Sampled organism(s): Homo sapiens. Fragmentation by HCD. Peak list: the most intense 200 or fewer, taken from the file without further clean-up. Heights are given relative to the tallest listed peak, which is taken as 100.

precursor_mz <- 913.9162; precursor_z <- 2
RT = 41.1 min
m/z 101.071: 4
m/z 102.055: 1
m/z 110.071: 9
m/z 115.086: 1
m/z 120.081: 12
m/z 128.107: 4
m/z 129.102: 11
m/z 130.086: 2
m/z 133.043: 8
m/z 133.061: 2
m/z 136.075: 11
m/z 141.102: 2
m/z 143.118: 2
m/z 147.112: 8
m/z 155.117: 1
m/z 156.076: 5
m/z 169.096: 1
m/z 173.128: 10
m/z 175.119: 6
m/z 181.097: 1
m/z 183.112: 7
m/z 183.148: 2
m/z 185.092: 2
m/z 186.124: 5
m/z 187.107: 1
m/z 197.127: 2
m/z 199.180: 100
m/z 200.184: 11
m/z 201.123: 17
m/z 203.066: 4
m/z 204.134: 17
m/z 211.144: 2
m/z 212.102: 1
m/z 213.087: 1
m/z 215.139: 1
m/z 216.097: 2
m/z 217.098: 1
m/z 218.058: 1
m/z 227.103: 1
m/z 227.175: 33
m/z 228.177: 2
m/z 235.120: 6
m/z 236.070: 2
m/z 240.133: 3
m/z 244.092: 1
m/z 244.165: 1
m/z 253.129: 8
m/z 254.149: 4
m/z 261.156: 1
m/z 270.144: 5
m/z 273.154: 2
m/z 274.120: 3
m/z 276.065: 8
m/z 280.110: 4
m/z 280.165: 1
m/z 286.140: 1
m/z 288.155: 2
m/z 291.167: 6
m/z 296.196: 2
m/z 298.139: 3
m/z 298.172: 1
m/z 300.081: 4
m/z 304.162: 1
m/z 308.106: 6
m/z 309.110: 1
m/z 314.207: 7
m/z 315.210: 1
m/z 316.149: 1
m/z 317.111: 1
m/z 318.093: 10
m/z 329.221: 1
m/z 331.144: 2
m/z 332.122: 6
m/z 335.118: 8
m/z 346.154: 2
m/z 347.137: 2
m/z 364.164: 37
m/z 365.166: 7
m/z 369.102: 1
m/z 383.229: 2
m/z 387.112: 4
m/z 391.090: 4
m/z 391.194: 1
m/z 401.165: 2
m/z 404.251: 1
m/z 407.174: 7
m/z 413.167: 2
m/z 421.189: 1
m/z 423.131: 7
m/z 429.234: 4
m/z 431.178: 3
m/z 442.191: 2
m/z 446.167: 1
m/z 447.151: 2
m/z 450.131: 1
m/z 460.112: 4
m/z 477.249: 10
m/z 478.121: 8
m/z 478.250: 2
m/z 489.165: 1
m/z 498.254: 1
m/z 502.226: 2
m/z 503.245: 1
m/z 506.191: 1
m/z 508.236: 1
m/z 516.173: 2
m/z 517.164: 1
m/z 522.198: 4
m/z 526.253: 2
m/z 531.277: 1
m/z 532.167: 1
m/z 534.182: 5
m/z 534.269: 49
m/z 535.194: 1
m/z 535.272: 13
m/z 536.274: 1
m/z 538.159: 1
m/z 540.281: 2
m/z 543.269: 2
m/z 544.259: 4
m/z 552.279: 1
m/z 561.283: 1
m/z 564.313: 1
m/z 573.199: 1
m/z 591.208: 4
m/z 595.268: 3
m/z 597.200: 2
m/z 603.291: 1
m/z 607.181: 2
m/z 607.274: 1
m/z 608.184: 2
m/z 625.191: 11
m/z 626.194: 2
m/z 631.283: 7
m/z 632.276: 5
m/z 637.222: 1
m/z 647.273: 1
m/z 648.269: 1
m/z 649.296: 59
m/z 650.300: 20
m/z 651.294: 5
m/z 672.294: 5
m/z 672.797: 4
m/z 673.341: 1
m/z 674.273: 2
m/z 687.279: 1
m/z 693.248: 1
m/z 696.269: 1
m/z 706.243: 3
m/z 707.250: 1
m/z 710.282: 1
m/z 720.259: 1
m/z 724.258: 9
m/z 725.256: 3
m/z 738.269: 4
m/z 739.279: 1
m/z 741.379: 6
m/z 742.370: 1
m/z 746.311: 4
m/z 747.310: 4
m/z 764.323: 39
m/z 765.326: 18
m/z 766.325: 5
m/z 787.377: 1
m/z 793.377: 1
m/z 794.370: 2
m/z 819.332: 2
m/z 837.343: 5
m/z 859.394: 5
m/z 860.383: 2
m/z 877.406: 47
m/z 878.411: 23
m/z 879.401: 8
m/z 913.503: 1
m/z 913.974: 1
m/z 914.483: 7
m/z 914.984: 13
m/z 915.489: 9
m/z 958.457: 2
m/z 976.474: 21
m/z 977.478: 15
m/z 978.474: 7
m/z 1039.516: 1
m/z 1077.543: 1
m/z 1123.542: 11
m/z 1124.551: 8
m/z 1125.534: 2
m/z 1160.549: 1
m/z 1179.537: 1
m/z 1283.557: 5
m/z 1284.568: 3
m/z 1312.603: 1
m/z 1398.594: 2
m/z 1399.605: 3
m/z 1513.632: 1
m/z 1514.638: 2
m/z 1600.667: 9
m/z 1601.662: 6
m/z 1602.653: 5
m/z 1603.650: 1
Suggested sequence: LISDDC[+57.0215]FVLDN[+0.9840]GLC[+57.0215]GK
ID confidence: 99%
Modified residues: carbamidomethylation on C6, deamidation on N11 and carbamidomethylation on C14 | Elemental formula: C77H123N19O28S2 | Theoretical neutral mass: 1825.8226 Da | Matched intensity: 69% | Species: Homo sapiens | Precursor neutral mass: 1825.818 Da | Order not shown by the fragments: none
Ions assigned: 147.112 = y1 | 204.134 = y2 | 364.164 = y3 | 477.249 = y4 | 534.269 = y5 | 649.296 = y6 | 764.323 = y7 | 877.406 = y8 | 976.474 = y9 | 1123.542 = y10 | 1398.594 = y12 | 1513.632 = y13 | 1600.667 = y14 | 227.175 = b2 | 314.207 = b3 | 429.234 = b4 | 544.259 = b5 | 129.102 = y1-H2O | 130.086 = y1-NH3 | 186.124 = y2-H2O | 187.107 = y2-NH3 | 346.154 = y3-H2O | 347.137 = y3-NH3 | 746.311 = y7-H2O | 859.394 = y8-H2O | 860.383 = y8-NH3 | 958.457 = y9-H2O | 296.196 = b3-H2O | 526.253 = b5-H2O | 199.180 = a2 | 173.128 = int IS-CO | 183.112 = int IS-H2O | 201.123 = int IS | 203.066 = int SD | 218.058 = int C[+57.0215]G | 274.120 = int LC[+57.0215] | 276.065 = int DC[+57.0215] | 280.110 = int C[+57.0215]F-CO | 286.140 = int N[+0.9840]GL | 298.139 = int ISD-H2O | 300.081 = int SDD-H2O | 308.106 = int C[+57.0215]F | 316.149 = int ISD | 318.093 = int SDD | 331.144 = int GLC[+57.0215] | 391.090 = int DDC[+57.0215] | 401.165 = int LDN[+0.9840]G | 407.174 = int C[+57.0215]FV | 423.131 = int DC[+57.0215]F | 431.178 = int ISDD | 446.167 = int N[+0.9840]GLC[+57.0215] | 478.121 = int SDDC[+57.0215] | 522.198 = int DC[+57.0215]FV | 538.159 = int DDC[+57.0215]F | 120.081 = imm(F) | 133.043 = imm(C(cam)) | 200.184 = a2 M+1 | 228.177 = b2 M+1 | 309.110 = int C[+57.0215]F M+1 | 315.210 = b3 M+1 | 365.166 = y3 M+1 | 478.250 = y4 M+1 | 535.272 = y5 M+1 | 536.274 = y5 M+2 | 650.300 = y6 M+1 | 765.326 = y7 M+1 | 766.325 = y7 M+2 | 878.411 = y8 M+1 | 977.478 = y9 M+1 | 978.474 = y9 M+2 | 1124.551 = y10 M+1 | 1514.638 = y13 M+1 | 1601.662 = y14 M+1 | 1602.653 = y14 M+2 | 1603.650 = y14 M+3